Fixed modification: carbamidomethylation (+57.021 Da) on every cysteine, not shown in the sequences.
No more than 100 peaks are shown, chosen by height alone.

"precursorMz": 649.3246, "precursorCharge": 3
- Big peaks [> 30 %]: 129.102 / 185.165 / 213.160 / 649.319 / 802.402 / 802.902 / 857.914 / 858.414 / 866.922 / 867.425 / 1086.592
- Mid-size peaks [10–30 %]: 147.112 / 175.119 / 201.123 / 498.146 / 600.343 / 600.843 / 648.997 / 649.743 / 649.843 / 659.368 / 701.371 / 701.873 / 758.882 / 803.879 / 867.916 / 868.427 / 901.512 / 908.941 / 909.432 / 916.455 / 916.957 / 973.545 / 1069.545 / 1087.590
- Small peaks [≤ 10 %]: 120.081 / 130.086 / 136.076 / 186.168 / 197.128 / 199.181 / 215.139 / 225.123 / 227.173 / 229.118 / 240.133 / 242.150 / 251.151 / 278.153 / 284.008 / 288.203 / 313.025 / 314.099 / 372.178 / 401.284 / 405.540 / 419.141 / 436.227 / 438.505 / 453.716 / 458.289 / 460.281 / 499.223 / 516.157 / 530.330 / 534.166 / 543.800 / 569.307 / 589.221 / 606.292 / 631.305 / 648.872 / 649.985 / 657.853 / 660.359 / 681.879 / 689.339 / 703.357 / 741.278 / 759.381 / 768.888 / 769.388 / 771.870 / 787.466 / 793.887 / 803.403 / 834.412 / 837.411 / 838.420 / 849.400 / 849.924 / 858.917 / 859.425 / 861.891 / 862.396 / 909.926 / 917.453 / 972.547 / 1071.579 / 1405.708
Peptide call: LVESDSDINANKEELLR isolated at M+1, probability 90%
Elemental formula: C81H137N23O32 | Theoretical neutral mass: 1943.9800 Da | Protein match: Neuron navigator 1 (NAV1, Q8NEY1) | Location: 1698-1714 | Taxon: Homo sapiens | Order not shown by the fragments: none
Annotation:
175.12: y1
185.17: a2
186.17: a2+i
199.18: int. LL-CO
201.12: int. VE-CO
213.16: b2
227.17: int. LL
229.12: int. VE
288.20: y2
372.18: int. EEL
401.28: y3
419.14: int. ESDS
530.33: y4
543.80: y9²⁺
600.34: y10²⁺
600.84: y10²⁺+i
649.00: p³⁺
657.85: y11²⁺
659.37: y5
701.37: y12²⁺
701.87: y12²⁺+i
758.88: y13²⁺
759.38: y13²⁺+i
787.47: y6
793.89: y14-NH3²⁺
802.40: y14²⁺
802.90: y14²⁺+i
803.40: y14²⁺+2i
857.91: y15-H2O²⁺
858.41: y15-H2O²⁺+i
858.92: y15-H2O²⁺+2i
859.43: y15-H2O²⁺+3i
866.92: y15²⁺
867.43: y15²⁺+i
901.51: y7
916.46: y16²⁺
916.96: y16²⁺+i
917.45: y16²⁺+2i
972.55: y8
973.55: y8+i
1086.59: y9
1087.59: y9+i

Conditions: The sample material stems from Homo sapiens. Digestion: trypsin. The fragments were produced by HCD.